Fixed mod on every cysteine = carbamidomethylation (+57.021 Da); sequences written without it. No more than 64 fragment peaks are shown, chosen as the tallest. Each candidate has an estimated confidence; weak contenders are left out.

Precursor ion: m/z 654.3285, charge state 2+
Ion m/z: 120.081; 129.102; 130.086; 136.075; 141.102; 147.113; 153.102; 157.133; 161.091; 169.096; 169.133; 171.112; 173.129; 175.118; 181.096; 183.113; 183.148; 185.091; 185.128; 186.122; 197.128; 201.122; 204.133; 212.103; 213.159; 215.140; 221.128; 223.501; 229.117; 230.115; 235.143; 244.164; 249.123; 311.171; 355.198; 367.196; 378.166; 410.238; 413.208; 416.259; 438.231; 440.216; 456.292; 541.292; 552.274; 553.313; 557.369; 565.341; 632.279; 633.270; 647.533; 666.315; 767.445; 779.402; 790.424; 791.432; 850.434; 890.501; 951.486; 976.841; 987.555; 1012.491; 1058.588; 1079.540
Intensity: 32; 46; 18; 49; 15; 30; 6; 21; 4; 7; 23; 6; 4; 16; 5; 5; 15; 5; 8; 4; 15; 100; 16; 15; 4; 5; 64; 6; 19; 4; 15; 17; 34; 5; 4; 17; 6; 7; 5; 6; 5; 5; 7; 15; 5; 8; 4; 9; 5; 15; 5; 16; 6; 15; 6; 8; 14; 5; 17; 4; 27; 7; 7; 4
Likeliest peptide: DIQTALNNAYGK
Conf.: high
Next best: none in contention
Chemical formula: C56H90N16O20
Calculated monoisotopic mass: 1306.6517 Da
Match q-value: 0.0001
Source protein: Pleckstrin homology domain-containing family A member 8 (Plekha8, Q80W71)
Residues: 428-439
Organism: Mus musculus
Neutral mass: 1306.642 Da
Order not fixed by the main ion series: D1-I2
Fragment ions: {"129.102": "y1-H2O", "130.086": "y1-NH3", "136.075": "Y immonium", "147.113": "y1", "186.122": "y2-H2O", "201.122": "a2", "204.133": "y2", "229.117": "b2", "367.196": "y3", "438.231": "y4", "440.216": "b4-H2O", "552.274": "y5", "666.315": "y6", "779.402": "y7", "850.434": "y8", "951.486": "y9", "1079.540": "y10"}

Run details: Sample from Mus musculus. The sample: material: male germ cells; fraction: fraction 3. The proteins had been digested by trypsin. Fragmentation: HCD; instrument: Q Exactive HF.